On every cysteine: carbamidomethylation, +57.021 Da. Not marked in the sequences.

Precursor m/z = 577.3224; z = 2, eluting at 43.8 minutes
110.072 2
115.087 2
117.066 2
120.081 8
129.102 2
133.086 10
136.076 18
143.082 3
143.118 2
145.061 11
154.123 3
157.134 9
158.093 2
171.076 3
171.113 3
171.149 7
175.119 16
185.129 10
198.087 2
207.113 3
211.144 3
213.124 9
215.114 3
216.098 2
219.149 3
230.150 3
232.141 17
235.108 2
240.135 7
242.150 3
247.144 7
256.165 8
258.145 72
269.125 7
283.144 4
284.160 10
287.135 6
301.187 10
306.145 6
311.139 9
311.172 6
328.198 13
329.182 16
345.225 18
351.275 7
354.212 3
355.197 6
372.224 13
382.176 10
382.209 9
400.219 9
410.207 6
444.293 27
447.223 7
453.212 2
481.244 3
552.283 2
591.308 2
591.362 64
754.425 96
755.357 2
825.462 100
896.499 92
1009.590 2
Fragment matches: 115.087 internal AA-CO, 117.066 a2, 120.081 immonium F, 136.076 immonium Y, 143.082 internal AA, 143.118 internal GL-CO, 145.061 b2, 157.134 internal LA-CO, 158.093 y1-NH3, 171.113 internal GL, 175.119 y1, 185.129 internal LA, 207.113 internal AY-CO, 215.114 y2-NH3, 219.149 internal FV-CO, 230.150 a3, 232.141 y2, 235.108 internal AY, 240.135 b3-H2O, 242.150 internal GLA, 247.144 internal FV, 256.165 internal LAA, 258.145 b3, 283.144 internal YF-CO, 301.187 a4, 306.145 internal AAY, 311.139 internal YF, 311.172 b4-H2O, 328.198 y3-NH3, 329.182 b4, 345.225 y3, 372.224 a5, 382.176 internal AYF, 382.209 b5-H2O, 400.219 b5, 410.207 internal YFV, 444.293 y4, 453.212 internal AAYF, 481.244 internal AYFV, 591.362 y5, 754.425 y6, 825.462 y7, 896.499 y8, 1009.590 y9
Peptide: SGLAAYFVLGR
Confidence in the match: secure
Modifications: none
Calculated mass: 1152.6291 Da
Mass error: +1.0 ppm
Bonds covered: 9 of 10
Protein: CKLF-like MARVEL transmembrane domain-containing protein 6 (Cmtm6, Q9CZ69)
Protein positions: 23-33
Protein's organism: Mus musculus

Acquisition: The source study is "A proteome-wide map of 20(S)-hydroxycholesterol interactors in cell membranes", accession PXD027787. Sample organism: Mus musculus. Sample details: strain: NIH3T3; material: cell lysate; extract: biotinylated 20(S)-hydroxycholesterol probe pulldown. enzyme=trypsin. Tandem mass spectra were obtained by HCD.